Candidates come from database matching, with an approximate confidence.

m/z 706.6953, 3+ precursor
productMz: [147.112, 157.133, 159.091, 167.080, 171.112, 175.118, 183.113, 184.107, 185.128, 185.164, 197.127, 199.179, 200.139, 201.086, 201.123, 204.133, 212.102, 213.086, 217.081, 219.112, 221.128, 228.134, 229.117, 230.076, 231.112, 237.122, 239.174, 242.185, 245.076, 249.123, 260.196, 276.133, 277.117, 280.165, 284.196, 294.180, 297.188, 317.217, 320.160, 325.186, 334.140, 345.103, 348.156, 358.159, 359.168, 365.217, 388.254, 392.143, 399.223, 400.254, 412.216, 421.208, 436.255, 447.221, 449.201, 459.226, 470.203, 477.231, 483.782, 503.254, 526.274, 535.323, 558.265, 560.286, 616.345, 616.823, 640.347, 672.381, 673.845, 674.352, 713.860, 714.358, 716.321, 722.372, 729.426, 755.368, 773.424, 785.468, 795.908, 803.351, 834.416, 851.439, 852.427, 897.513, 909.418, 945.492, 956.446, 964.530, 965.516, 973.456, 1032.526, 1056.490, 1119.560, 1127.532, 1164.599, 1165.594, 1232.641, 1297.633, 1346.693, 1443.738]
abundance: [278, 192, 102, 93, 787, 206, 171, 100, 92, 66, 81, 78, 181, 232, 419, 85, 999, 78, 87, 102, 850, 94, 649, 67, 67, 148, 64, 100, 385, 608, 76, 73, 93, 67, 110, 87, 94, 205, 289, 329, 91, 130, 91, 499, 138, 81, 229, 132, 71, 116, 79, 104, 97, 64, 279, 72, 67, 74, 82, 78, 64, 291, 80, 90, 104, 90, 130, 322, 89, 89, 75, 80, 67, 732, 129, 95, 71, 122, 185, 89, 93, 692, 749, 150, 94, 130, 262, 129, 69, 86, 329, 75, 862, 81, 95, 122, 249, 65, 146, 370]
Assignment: AVLDEFPNISSC[+57.0215]IHFAGLK
Assignment confidence: 99%
Mass error: +1.2 ppm
Backbone bonds with an ion: 17 of 18
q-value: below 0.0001
Measured neutral mass: 2117.064 Da
Order taken from the database: A1-V2
Explained peaks: 147.112 y1, 171.112 b2, 242.185 y2-18, 260.196 y2, 276.133 FAG internal, 284.196 b3, 317.217 y3, 325.186 PNI internal, 358.159 LDE internal, 359.168 FPN internal, 388.254 y4, 392.143 DEF internal, 399.223 b4, 412.216 PNIS internal, 535.323 y5, 560.286 y10(2+), 616.823 y11(2+), 672.381 y6, 673.845 y12(2+), 674.352 y12(2+) M+1, 713.860 y13-17(2+), 714.358 y13-17(2+) M+1, 722.372 y13(2+), 785.468 y7, 795.908 y14(2+), 945.492 y8, 1032.526 y9, 1119.560 y10, 1232.641 y11, 1346.693 y12, 1443.738 y13

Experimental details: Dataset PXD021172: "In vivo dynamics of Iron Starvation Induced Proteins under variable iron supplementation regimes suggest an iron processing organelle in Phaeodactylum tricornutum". In terms of species, the sample is from Phaeodactylum tricornutum. Sample details: material: cells. Digestion protease: trypsin. Spectra from Q Exactive Plus.